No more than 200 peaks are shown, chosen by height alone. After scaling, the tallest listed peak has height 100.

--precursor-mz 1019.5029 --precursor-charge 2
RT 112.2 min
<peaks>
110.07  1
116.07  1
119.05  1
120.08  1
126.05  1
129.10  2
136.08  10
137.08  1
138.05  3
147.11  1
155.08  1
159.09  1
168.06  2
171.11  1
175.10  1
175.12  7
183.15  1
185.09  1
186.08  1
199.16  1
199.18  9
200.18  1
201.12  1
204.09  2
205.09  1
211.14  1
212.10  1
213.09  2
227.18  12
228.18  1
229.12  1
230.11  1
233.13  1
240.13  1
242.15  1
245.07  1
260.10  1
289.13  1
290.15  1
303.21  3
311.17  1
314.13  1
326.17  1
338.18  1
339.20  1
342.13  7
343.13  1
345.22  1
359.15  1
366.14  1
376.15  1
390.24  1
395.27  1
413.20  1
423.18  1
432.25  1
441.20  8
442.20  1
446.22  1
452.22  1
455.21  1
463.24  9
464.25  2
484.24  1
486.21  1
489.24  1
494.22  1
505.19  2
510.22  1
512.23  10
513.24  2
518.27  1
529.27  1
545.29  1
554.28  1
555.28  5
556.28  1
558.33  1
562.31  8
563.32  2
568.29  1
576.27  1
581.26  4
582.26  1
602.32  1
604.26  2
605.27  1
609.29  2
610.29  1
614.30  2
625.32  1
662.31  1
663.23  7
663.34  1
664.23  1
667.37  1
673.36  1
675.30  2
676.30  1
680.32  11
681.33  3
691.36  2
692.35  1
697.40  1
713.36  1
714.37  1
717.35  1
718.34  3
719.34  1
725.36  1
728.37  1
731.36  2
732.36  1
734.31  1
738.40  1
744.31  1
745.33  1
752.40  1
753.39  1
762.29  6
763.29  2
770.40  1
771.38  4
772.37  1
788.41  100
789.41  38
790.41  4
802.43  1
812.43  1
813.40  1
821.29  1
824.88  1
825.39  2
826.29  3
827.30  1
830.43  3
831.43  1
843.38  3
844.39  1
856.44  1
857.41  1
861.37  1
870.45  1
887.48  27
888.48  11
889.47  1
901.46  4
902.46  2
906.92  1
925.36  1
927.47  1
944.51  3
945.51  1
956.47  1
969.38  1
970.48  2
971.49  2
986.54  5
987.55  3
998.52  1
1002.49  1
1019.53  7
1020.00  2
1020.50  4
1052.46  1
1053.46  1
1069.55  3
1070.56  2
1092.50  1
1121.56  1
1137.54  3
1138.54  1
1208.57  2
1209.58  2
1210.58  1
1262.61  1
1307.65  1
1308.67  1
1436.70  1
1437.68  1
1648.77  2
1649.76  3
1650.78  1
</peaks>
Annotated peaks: 136.08 [imm Y]; 137.08 [imm Y isotope]; 171.11 [internal VA]; 175.12 [y1]; 185.09 [internal PD-CO]; 199.18 [a2]; 200.18 [a2 isotope]; 201.12 [internal EV-CO]; 213.09 [internal PD]; 227.18 [b2]; 228.18 [b2 isotope]; 229.12 [internal EV]; 289.13 [internal C(+57.02)K]; 303.21 [y2]; 326.17 [internal VPE]; 342.13 [internal PDE]; 343.13 [internal PDE isotope]; 376.15 [internal YPD]; 390.24 [b3]; 441.20 [internal PDEV]; 442.20 [internal PDEV isotope]; 446.22 [y3-NH3]; 463.24 [y3]; 464.25 [y3 isotope]; 489.24 [internal LYPD]; 505.19 [internal YPDE]; 512.23 [internal PDEVA]; 513.24 [internal PDEVA isotope]; 545.29 [y4-NH3]; 562.31 [y4]; 563.32 [y4 isotope]; 602.32 [b5]; 614.30 [internal PEVC(+57.02)K]; 663.23 [internal PDEVAC(+47.98)]; 664.23 [internal PDEVAC(+47.98) isotope]; 691.36 [y5]; 731.36 [b6]; 732.36 [b6 isotope]; 770.40 [y6-H2O]; 771.38 [y6-NH3]; 788.41 [y6]; 789.41 [y6 isotope]; 790.41 [y6 2nd isotope]; 802.43 [a7]; 812.43 [b7-H2O]; 824.88 [y14++]; 825.39 [y14++ isotope]; 830.43 [b7]; 831.43 [b7 isotope]; 870.45 [y7-NH3]; 887.48 [y7]; 888.48 [y7 isotope]; 901.46 [b8]; 902.46 [b8 isotope]; 986.54 [y8]; 987.55 [y8 isotope]; 1052.46 [b9]; 1137.54 [y9]; 1138.54 [y9 isotope]; 1208.57 [y10]; 1209.58 [y10 isotope]; 1210.58 [y10 2nd isotope]; 1307.65 [y11]; 1648.77 [y14]; 1649.76 [y14 isotope]; 1650.78 [y14 2nd isotope]
Assignment: ILYPDEVAC(+47.98)VVPEVC(+57.02)KR, 0.90
Molecular formula: C88H144N22O29S2 | Calculated monoisotopic mass: 2036.9911 Da | Error: +0.1 ppm | Explained intensity: 70% | Backbone bonds with an ion: 14 of 16 | From protein: Sodium/glucose cotransporter 2 (Slc5a2, Q923I7) | Position in protein: 335-351 | Taxon: Mus musculus | Order not fixed by the main ion series: P4-D5

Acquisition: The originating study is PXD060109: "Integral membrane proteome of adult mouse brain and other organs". The biological source of the sample is Mus musculus. Recorded for this sample: genotype: wild type; material: kidney; extract: integral membrane fraction (carbonate-extracted); time: adult. The proteins underwent trypsin digestion.